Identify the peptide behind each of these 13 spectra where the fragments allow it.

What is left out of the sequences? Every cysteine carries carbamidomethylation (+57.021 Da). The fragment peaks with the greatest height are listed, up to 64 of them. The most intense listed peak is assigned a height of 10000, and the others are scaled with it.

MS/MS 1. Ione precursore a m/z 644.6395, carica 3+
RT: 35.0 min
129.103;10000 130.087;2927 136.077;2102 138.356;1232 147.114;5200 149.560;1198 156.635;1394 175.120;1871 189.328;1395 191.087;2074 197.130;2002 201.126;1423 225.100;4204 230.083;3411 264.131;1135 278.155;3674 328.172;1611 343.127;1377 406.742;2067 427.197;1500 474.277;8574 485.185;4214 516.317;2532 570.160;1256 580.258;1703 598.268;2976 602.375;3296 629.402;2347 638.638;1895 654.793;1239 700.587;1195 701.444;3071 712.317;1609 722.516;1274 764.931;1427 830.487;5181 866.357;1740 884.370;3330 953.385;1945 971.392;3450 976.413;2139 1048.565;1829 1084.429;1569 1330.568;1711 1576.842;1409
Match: HSMELNGDSMEVKPVMK
How sure: 99%
Calculated monoisotopic mass: 1930.8951 Da
Share of listed intensity explained: 68%
Source protein: Sin3 histone deacetylase corepressor complex component SDS3 isoform X1 (LOC113508796, A0A7E5X3A2)
Peak annotations: y1-18 = 129.103; y4 = 474.277; y1 = 147.114; y7 = 830.487; b4 = 485.185; b2 = 225.100; y2 = 278.155; b9 = 971.392; b8 = 884.370; y5 = 602.375; y6 = 701.444; b5 = 598.268; y1-17 = 130.087; y7-18^2 = 406.742; int(PV) = 197.130; b9-18 = 953.385; p-18^3 = 638.638; y9 = 1048.565; b8-18 = 866.357; b5-18 = 580.258; int(PVM) = 328.172; b6 = 712.317; b10-18 = 1084.429

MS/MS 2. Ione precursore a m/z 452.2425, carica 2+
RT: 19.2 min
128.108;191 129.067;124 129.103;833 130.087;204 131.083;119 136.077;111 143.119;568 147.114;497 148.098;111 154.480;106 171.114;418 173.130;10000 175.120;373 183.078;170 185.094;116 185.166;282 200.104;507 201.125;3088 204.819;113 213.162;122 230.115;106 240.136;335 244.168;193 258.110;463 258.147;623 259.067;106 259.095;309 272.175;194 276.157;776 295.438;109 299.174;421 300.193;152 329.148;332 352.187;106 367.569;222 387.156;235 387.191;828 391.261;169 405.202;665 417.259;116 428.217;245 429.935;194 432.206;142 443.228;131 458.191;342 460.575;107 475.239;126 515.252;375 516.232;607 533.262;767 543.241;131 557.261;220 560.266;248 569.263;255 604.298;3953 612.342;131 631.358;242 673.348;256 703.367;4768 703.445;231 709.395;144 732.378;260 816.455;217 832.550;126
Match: SLVAQEEK
How sure: 99%
Calculated monoisotopic mass: 902.4709 Da
Share of listed intensity explained: 85%
Source protein: Spectrin alpha chain isoform X1 (LOC113494614, A0A7E5VKL6)
Peak annotations: a2 = 173.130; y6 = 703.367; y5 = 604.298; b2 = 201.125; y1-18 = 129.103; y3-18 = 387.191; y2 = 276.157; y4 = 533.262; y3 = 405.202; y2-18 = 258.147; y4-17 = 516.232; int(VA-28) = 143.119; int(AQ) = 200.104; y1 = 147.114; int(QE) = 258.110; int(VAQ) = 299.174; int(VA) = 171.114; y4-18 = 515.252; int(AQEE) = 458.191; int(AQE) = 329.148; int(EE) = 259.095; int(LV-28) = 185.166; int(VAQE) = 428.217; int(QEE) = 387.156; y7 = 816.455; y1-17 = 130.087; b3 = 300.193; int(LV) = 213.162; y6^2 = 352.187; int(QE-28) = 230.115

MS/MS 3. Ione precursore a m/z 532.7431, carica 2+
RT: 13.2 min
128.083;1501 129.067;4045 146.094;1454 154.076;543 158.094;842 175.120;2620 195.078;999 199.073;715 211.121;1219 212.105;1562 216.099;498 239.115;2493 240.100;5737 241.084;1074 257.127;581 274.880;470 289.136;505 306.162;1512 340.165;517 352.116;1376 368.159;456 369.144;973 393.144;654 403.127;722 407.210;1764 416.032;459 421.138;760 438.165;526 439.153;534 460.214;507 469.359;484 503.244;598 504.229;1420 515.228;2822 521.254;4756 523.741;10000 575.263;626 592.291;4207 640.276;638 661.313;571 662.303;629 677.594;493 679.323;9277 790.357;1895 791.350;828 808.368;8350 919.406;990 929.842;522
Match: QQESANTMR
How sure: 99%
Calculated monoisotopic mass: 1063.4717 Da
Share of listed intensity explained: 72%
Source protein: Kinesin-like protein KIF20B isoform X1 (LOC113499871, A0A7E5W7P1)
Peak annotations: p-18^2 = 523.741; y6 = 679.323; y7 = 808.368; b2-17 = 240.100; y4 = 521.254; y5 = 592.291; y1 = 175.120; b2-18 = 239.115; y7-18 = 790.357; y3 = 407.210; y2 = 306.162; y4-17 = 504.229; y8-17 = 919.406; b3-17 = 369.144; y1-17 = 158.094; b6-18 = 640.276; y6-17 = 662.303; y5-17 = 575.263; y4-18 = 503.244; b2 = 257.127; y6-18 = 661.313; y6^2 = 340.165; y2-17 = 289.136; int(NT) = 216.099; b3-18 = 368.159

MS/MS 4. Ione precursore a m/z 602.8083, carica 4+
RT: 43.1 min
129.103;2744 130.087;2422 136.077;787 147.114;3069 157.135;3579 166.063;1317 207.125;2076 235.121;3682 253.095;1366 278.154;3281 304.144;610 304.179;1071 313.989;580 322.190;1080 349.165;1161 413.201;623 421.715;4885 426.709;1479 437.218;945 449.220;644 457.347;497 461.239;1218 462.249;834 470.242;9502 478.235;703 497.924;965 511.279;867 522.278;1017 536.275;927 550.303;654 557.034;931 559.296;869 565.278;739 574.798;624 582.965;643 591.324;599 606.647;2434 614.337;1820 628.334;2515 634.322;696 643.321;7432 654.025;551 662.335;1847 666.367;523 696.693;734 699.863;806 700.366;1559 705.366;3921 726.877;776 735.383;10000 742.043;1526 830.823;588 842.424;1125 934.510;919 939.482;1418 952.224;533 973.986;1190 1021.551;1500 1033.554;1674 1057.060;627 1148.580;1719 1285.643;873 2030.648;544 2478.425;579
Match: ALHDLLRDSPHVDPHNLAEMK
How sure: 99%
Calculated monoisotopic mass: 2407.2067 Da
Share of listed intensity explained: 69%
Source protein: WD repeat-containing protein 26 (LOC113497806, A0A7E5VZ16)
Peak annotations: b13^2 = 735.383; y8^2 = 470.242; y7^2 = 421.715; y6 = 705.366; int(PH) = 235.121; a2 = 157.135; y2 = 278.154; y1 = 147.114; y1-18 = 129.103; b11^2 = 628.334; b16^3 = 606.647; y1-17 = 130.087; int(PH-28) = 207.125; int(PHNLAE) = 662.335; y19^3 = 742.043; b9 = 1021.551; y8 = 939.482; int(HD) = 253.095; y8-18^2 = 461.239; int(PHN) = 349.165; y7 = 842.424; b3 = 322.190; b3-18 = 304.179; b4 = 437.218; b8 = 934.510; b9^2 = 511.279; int(PHNL) = 462.249; b13-17^2 = 726.877; y4 = 478.235; b5 = 550.303; int(PHVD) = 449.220; y7-17^2 = 413.201; y5 = 591.324

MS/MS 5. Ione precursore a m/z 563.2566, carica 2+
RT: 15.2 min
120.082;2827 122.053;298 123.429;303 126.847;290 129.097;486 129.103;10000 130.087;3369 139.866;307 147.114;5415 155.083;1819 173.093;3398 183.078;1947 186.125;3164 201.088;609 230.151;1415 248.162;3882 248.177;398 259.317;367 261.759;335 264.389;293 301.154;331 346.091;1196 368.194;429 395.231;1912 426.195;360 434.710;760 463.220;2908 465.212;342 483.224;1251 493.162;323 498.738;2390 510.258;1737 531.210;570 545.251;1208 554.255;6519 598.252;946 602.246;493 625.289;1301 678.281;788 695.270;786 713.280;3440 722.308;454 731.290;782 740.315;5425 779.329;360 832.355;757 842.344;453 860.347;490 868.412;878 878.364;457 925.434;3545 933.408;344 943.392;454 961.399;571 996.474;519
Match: EAGKDDDFTK
How sure: 99%
Calculated monoisotopic mass: 1124.4986 Da
Share of listed intensity explained: 87%
Source protein: DNA topoisomerase 2 (LOC113498195, A0A7E5W079)
Peak annotations: y1-18 = 129.103; p-18^2 = 554.255; y6 = 740.315; y1 = 147.114; y2 = 248.162; y8 = 925.434; b7-18 = 713.280; a2 = 173.093; y1-17 = 130.087; int(GK) = 186.125; y8^2 = 463.220; immonium F = 120.082; y9^2 = 498.738; b2-18 = 183.078; y3 = 395.231; y4 = 510.258; y2-18 = 230.151; y5 = 625.289; b5-18 = 483.224; int(DDD) = 346.091; b6-18 = 598.252; y7 = 868.412; b7 = 731.290; y7^2 = 434.710; b2 = 201.088; b9-18 = 961.399; y9 = 996.474; b8-18 = 860.347; b8 = 878.364; y6-18 = 722.308; b4-18 = 368.194; y7-17^2 = 426.195; int(GKD) = 301.154; int(DDDF) = 493.162

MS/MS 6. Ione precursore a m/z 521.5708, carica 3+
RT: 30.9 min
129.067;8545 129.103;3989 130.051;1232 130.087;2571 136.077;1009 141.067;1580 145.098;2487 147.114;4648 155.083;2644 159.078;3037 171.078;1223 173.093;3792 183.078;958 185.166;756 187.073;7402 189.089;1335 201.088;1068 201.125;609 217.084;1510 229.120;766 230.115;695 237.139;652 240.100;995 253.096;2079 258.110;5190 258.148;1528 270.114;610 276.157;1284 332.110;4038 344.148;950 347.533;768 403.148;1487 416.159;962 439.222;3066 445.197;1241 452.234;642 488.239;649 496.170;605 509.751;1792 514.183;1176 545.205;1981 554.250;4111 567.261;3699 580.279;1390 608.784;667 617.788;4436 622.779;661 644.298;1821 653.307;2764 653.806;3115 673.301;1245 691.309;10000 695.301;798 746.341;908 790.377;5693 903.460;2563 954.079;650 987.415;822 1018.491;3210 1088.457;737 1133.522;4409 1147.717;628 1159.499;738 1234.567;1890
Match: AGEATDDLVHDYEK
How sure: 99%
Calculated monoisotopic mass: 1561.6896 Da
Share of listed intensity explained: 89%
Source protein: Ankyrin-1-like isoform X1 (LOC113497879, A0A7E5VYS0)
Peak annotations: y5 = 691.309; b2 = 129.067; int(GE) = 187.073; y6 = 790.377; b3 = 258.110; y1 = 147.114; y10^2 = 617.788; y9 = 1133.522; y4 = 554.250; int(TDD) = 332.110; y1-18 = 129.103; int(AT) = 173.093; y9^2 = 567.261; y8 = 1018.491; y11^2 M+1 = 653.806; y3 = 439.222; int(GE-28) = 159.078; y11^2 = 653.307; int(AT-18) = 155.083; y1-17 = 130.087; y7 = 903.460; int(AT-28) = 145.098; int(HD) = 253.096; int(HDYE) = 545.205; y10 = 1234.567; y11-18^2 = 644.298; y8^2 = 509.751; y2-18 = 258.148; int(TD) = 217.084; int(ATDD) = 403.148; int(TD-28) = 189.089; y2 = 276.157; y5-18 = 673.301; int(TDDL) = 445.197; int(EA) = 201.088; immonium Y = 136.077; b3-18 = 240.100; int(HDY) = 416.159; int(EA-18) = 183.078; int(DDL) = 344.148; y13^2 = 746.341; int(DL) = 229.120; a3 = 230.115; y10-18^2 = 608.784; int(VH) = 237.139; y7^2 = 452.234; int(DL-28) = 201.125

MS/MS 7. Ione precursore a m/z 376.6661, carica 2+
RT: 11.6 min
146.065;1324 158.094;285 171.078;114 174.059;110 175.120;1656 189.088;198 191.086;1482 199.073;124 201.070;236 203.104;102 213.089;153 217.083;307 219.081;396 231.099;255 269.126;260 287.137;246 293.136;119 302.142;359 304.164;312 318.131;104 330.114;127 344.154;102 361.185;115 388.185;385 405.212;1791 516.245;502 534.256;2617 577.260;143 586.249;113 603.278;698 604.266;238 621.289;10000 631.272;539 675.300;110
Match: MSGTNDK
How sure: 65%
Other candidates: anything else, probability 35%
Peak annotations: y6 = 621.289; y5 = 534.256; a2 = 191.086; y6-18 = 603.278; y5-18 = 516.245; b2 = 219.081; y6-18^2 = 302.142; y6-17 = 604.266; b2-18 = 201.070

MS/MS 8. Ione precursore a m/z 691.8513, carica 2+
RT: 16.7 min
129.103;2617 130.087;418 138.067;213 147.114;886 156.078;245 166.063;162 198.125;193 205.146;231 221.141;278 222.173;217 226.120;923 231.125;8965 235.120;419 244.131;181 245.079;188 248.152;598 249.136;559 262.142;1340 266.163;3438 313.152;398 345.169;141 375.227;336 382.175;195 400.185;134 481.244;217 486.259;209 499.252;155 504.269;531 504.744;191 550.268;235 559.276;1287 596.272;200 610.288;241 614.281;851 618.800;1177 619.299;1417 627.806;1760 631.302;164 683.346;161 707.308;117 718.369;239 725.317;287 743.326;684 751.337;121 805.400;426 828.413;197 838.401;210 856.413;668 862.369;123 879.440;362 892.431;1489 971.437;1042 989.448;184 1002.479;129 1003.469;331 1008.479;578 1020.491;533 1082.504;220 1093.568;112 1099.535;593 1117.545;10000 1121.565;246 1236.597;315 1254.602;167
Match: KHPQSSVDEIDK
How sure: 99%
Calculated monoisotopic mass: 1381.6838 Da
Share of listed intensity explained: 71%
Source protein: Cyclin-T-like (LOC113504303, A0A7E5WQB7)
Peak annotations: y10 = 1117.545; b2 = 266.163; y1-18 = 129.103; y11^2 = 627.806; y8 = 892.431; y5 = 619.299; y2 = 262.142; y10^2 = 559.276; b11^2 = 618.800; int(PQ) = 226.120; y1 = 147.114; int(PQSSVD) = 614.281; b2-18 = 248.152; y10-18 = 1099.535; b9 = 1008.479; b2-17 = 249.136; y9 = 1020.491; y4 = 504.269; y7 = 805.400; int(HP) = 235.120; y1-17 = 130.087; int(PQS) = 313.152; b8 = 879.440; y3 = 375.227; y9-17 = 1003.469; b11 = 1236.597; b10 = 1121.565; b11-17^2 = 610.288; y6 = 718.369; y10-18^2 = 550.268; y4-18 = 486.259; int(PQ-28) = 198.125; b9^2 = 504.744; int(DE) = 245.079; y2-18 = 244.131; y11 = 1254.602; p-17^2 = 683.346; int(PQSSV) = 499.252; int(PQSS) = 400.185; y9-18 = 1002.479; a10 = 1093.568

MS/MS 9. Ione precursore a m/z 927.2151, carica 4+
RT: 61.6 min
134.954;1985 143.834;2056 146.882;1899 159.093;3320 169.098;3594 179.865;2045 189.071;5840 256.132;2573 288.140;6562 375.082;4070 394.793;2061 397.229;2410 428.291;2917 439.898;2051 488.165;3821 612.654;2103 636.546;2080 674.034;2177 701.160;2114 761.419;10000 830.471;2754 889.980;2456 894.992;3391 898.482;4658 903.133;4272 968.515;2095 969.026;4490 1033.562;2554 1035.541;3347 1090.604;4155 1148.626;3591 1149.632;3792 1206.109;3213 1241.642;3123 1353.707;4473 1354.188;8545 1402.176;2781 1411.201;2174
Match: GMVMVSPALNPQACWQFEGEILVLHHPTTISSR
How sure: 90%
Calculated monoisotopic mass: 3704.8266 Da
Share of listed intensity explained: 38%
Source protein: GTP-binding protein 1 (LOC113504522, A0A7E5WPH0)
Peak annotations: y7 = 761.419; b3 = 288.140; b2 = 189.071; y8 = 898.482; y10 M+1 = 1149.632; y10 = 1148.626; y16^2 = 894.992; y9 = 1035.541; immonium W = 159.093; y15^2 = 830.471; int(SPA) = 256.132

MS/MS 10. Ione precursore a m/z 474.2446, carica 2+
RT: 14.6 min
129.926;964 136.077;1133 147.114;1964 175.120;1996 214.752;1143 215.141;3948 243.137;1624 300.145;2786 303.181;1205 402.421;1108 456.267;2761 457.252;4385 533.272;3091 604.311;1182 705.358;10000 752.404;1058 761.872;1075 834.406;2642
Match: LETATEQR
How sure: 99%
Calculated monoisotopic mass: 946.4720 Da
Share of listed intensity explained: 58%
Source protein: Spectrin beta chain, non-erythrocytic 1 isoform X1 (LOC113507246, A0A7E5WZP3)
Peak annotations: y6 = 705.358; a2 = 215.141; y4 = 533.272; y7 = 834.406; y1 = 175.120; b2 = 243.137; y2 = 303.181; y5 = 604.311

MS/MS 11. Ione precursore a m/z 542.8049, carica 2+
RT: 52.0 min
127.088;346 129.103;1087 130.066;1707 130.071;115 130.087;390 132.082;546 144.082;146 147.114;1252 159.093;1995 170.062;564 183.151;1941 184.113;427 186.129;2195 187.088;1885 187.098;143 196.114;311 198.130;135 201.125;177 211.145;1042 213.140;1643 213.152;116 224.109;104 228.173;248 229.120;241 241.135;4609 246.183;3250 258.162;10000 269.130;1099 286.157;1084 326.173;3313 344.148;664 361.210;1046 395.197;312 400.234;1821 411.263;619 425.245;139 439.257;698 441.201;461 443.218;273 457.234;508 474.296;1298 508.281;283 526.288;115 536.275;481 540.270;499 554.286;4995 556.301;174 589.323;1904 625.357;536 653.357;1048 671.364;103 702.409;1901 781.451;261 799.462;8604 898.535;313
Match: WVPLDIDVK
How sure: 99%
Calculated monoisotopic mass: 1083.5964 Da
Share of listed intensity explained: 72%
Source protein: La-related protein 1-like (LOC113508673, A0A7E5X2W4)
Peak annotations: a2 = 258.162; y7 = 799.462; int(PLDID) = 554.286; int(PLD) = 326.173; y2 = 246.183; immonium W = 159.093; int(PL-28) = 183.151; y5 = 589.323; y6 = 702.409; y7^2 = 400.234; y4 = 474.296; y1 = 147.114; y1-18 = 129.103; b2 = 286.157; int(PLDIDV) = 653.357; y3 = 361.210; int(PL) = 211.145; int(PLDI) = 439.257; int(DID) = 344.148; int(LDID) = 457.234; y1-17 = 130.087; y8 = 898.535; int(DIDV) = 443.218; y7-18 = 781.451; y2-18 = 228.173; int(LD) = 229.120; int(LD-28) = 201.125; int(VPLD) = 425.245

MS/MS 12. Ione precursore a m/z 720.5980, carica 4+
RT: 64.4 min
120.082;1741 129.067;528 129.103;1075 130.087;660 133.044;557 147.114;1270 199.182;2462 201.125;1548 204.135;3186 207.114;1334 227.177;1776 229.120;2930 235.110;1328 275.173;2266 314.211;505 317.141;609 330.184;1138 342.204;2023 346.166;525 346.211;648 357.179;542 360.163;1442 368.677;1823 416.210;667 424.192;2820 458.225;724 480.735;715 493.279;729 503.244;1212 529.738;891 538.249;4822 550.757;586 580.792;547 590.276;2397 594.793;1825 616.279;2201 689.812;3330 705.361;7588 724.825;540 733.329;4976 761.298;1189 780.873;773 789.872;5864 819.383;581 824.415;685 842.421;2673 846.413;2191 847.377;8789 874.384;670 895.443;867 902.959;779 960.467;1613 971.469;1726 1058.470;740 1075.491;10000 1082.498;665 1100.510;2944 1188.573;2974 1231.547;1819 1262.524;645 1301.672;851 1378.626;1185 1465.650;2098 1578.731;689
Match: CRVSSEQLDLLLSFMEEHPDFAAGK
How sure: 99%
Calculated monoisotopic mass: 2878.3630 Da
Share of listed intensity explained: 93%
Source protein: Regulatory protein zeste (LOC113498421, A0A7E5W0Y7)
Peak annotations: b9 = 1075.491; b7 = 847.377; y7 = 705.361; y14^2 = 789.872; y13^2 = 733.329; b9^2 = 538.249; y12^2 = 689.812; y2 = 204.135; b10 = 1188.573; y10 = 1100.510; int(LD) = 229.120; b7^2 = 424.192; y8 = 842.421; int(LL-28) = 199.182; b5 = 590.276; y3 = 275.173; y11^2 = 616.279; y15^2 = 846.413; y13 = 1465.650; int(LDL) = 342.204; b10^2 = 594.793; y11 = 1231.547; int(LL) = 227.177; immonium F = 120.082; y9 = 971.469; b8 = 960.467; int(LS) = 201.125; b6^2 = 360.163; int(SF-28) = 207.114; int(SF) = 235.110; y1 = 147.114; b4 = 503.244; y12 = 1378.626; y1-18 = 129.103; b9-17^2 = 529.738; b11 = 1301.672; y16^2 = 902.959; y14-18^2 = 780.873; b9-17 = 1058.470; y5 = 493.279; int(SEQL) = 458.225; b8^2 = 480.735; y14 = 1578.731; y8-18 = 824.415; b3 = 416.210; y10-18 = 1082.498; y1-17 = 130.087; y4 = 346.211; b2 = 317.141; y10^2 = 550.757; a7 = 819.383; a1 = 133.044; int(QLD) = 357.179; int(AG) = 129.067; int(LLS) = 314.211

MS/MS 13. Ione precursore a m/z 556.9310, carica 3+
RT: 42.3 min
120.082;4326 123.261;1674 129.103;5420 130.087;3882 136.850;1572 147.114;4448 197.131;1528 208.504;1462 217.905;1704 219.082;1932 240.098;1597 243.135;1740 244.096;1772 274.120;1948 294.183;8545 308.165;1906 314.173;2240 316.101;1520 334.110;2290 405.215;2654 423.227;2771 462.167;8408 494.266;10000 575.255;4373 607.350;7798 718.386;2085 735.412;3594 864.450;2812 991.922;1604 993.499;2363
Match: M[Oxidation]ADQLTEEQIAEFK
How sure: 99%
Calculated monoisotopic mass: 1667.7713 Da
Share of listed intensity explained: 83%
Source protein: Calmodulin isoform X2 (LOC113505800, A0A7E5WV73)
Peak annotations: y4 = 494.266; y2 = 294.183; b4 = 462.167; y5 = 607.350; y1-18 = 129.103; y1 = 147.114; b5 = 575.255; immonium F = 120.082; y1-17 = 130.087; y6 = 735.412; y7 = 864.450; y3 = 423.227; y3-18 = 405.215; y8 = 993.499; b3 = 334.110; int(IAE) = 314.173; y6-17 = 718.386; b2 = 219.082; int(DQ) = 244.096; b3-18 = 316.101

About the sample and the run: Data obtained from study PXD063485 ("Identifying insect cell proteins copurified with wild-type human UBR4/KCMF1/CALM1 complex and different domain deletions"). Taxon: Trichoplusia ni. Sample details: strain: High Five cells; material: purified recombinant human UBR4/KCMF1/CALM1 complex with copurified insect proteins; extract: HisTrap affinity and size-exclusion purification. Protease for the digest: trypsin. The instrument was Orbitrap Exploris 480, and the fragmentation method was HCD.